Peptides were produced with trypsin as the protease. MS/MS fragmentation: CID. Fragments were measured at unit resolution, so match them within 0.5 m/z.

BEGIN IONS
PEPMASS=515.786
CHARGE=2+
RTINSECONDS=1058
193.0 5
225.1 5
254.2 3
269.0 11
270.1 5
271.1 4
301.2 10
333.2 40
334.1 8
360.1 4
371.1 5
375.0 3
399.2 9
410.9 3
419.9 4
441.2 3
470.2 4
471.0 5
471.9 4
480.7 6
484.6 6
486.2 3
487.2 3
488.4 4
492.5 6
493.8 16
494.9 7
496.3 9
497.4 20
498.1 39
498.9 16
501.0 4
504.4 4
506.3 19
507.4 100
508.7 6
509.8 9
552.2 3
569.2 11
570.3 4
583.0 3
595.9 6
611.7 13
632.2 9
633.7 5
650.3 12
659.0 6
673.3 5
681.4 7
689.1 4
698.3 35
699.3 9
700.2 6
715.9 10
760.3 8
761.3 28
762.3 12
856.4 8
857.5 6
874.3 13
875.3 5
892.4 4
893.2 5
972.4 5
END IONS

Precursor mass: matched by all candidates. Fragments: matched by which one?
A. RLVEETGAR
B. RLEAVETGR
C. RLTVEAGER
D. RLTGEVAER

RLEAVETGR, candidate B. In terms of matched b and y ions, the counts are 5 for A, 10 for B, 6 for C and 6 for D.

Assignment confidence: confident
Annotation: y_3 (333.2), b_6 (698.3), y_7 (761.3), y_8 (874.3), y_7 13C (762.3), b_5 (569.2), y_6 (632.2), b_3 (399.2), b_6 13C (699.3), y_8 13C (875.3), b_2 (270.1), a_3 (371.1), b_5 13C (570.3), b_4 (470.2), b_5-NH3 (552.2)